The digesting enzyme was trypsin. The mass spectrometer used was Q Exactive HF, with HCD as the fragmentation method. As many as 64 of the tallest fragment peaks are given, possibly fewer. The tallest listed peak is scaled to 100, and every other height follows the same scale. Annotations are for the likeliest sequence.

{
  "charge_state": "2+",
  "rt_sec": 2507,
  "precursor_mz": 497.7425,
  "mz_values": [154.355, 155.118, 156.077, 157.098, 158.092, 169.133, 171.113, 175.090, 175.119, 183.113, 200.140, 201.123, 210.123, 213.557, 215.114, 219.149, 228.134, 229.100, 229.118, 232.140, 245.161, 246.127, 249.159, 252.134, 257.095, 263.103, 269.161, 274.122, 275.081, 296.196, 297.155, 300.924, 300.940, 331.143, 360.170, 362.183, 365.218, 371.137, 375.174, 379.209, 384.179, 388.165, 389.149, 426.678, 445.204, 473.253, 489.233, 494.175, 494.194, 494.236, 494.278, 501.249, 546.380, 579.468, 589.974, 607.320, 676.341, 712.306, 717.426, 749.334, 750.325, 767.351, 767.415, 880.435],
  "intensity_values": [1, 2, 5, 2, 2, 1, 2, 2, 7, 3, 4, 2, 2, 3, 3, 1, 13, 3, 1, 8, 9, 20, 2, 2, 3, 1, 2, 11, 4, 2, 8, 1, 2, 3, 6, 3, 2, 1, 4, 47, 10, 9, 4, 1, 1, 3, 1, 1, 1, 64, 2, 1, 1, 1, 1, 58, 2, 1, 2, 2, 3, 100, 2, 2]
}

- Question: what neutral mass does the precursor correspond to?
  993.470 Da, obtained as 2 × (m/z − 1.00728).

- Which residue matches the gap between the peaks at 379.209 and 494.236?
  Observed 115.027, residue mass 115.027, matched to aspartate (D).

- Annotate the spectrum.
  y1-17 at 158.092, int GI at 171.113, y1 at 175.119, a3 at 200.140, int ID-28 at 201.123, b3-18 at 210.123, y2-17 at 215.114, b3 at 228.134, int ID at 229.118, y2 at 232.140, int IC(cam)-28 at 246.127, int DF at 263.103, int IC(cam) at 274.122, int GIC(cam) at 331.143, a4 at 360.170, y3-17 at 362.183, y6-18^2 at 375.174, y3 at 379.209, y6^2 at 384.179, b4 at 388.165, int C(cam)ID at 389.149, a5 at 473.253, p-17^2 at 489.233, y4 at 494.236, b5 at 501.249, y5 at 607.320, y6-18 at 749.334, y6-17 at 750.325, y6 at 767.351, y7 at 880.435

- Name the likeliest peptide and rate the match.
  * GGIC(cam)IDFGR (high)